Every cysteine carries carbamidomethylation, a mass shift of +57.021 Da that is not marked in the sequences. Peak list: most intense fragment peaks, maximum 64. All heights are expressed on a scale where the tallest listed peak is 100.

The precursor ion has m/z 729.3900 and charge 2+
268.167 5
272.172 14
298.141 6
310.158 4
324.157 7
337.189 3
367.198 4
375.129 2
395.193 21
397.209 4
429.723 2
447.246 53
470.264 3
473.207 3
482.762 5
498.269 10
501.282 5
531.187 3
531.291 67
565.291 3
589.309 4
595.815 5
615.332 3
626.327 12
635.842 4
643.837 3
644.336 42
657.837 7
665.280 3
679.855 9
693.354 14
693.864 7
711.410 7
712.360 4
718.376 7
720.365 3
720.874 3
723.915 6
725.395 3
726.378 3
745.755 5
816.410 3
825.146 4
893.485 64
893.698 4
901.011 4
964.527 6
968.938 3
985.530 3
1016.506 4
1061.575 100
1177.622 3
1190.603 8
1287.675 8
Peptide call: VAPEPAPAVQPEPR, probability 99%
Calculated monoisotopic mass: 1456.7674 Da
Intensity explained: 77%
Cleavages seen: 10 of 13
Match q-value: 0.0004
Order not shown by the fragments: P7-A8, P11-E12, P13-R14
Peak annotations:
268.167 5 b3
272.172 14 y2
298.141 6 internal-APE
310.158 4 none
324.157 7 internal-PEP
337.189 3 internal-PAPA
367.198 4 none
375.129 2 none
395.193 21 internal-APEP
397.209 4 b4
429.723 2 none
447.246 53 y8 2+
470.264 3 none
473.207 3 none
482.762 5 y9 2+
498.269 10 y4
501.282 5 none
531.187 3 none
531.291 67 y10 2+
565.291 3 b6
589.309 4 none
595.815 5 y11 2+
615.332 3 none
626.327 12 y5
635.842 4 none
643.837 3 none
644.336 42 y12 2+
657.837 7 none
665.280 3 none
679.855 9 y13 2+
693.354 14 none
693.864 7 none
711.410 7 none
712.360 4 none
718.376 7 none
720.365 3 none
720.874 3 precursor-NH3 2+
723.915 6 none
725.395 3 y6
726.378 3 none
745.755 5 none
816.410 3 none
825.146 4 none
893.485 64 y8
893.698 4 none
901.011 4 none
964.527 6 y9
968.938 3 none
985.530 3 none
1016.506 4 none
1061.575 100 y10
1177.622 3 none
1190.603 8 y11
1287.675 8 y12

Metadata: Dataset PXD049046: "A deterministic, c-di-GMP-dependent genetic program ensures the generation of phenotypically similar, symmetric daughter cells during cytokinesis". Derived from Myxococcus xanthus. Sample details: material: cells; treatment: biotin 100 µM and cephalexin 35 µg/ml; time: 4 h; medium: 1% CTT liquid medium; extract: streptavidin enrichment of biotinylated proteins, on-bead tryptic digest. The digesting enzyme was trypsin. The peptide ions were fragmented by HCD; the mass spectrometer was Orbitrap Exploris 480.